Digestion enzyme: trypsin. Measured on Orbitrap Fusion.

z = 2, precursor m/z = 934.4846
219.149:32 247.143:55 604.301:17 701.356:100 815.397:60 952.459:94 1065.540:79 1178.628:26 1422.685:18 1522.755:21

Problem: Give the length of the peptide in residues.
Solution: 16 amino acid residues.

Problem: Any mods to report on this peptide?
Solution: No.

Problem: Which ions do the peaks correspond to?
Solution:
604.301	y5
701.356	y6 +P
815.397	y7 +N
952.459	y8 +H
1065.540	y9 +I
1178.628	y10 +I
1522.755	y13 +TNE
247.143	b2 +VF
219.149	a2

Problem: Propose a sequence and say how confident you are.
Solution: {"VFVTNEIIHNPEVNSR": 0.99}

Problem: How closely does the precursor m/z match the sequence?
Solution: The deviation from the calculated m/z of 934.4867 is -2.2 ppm.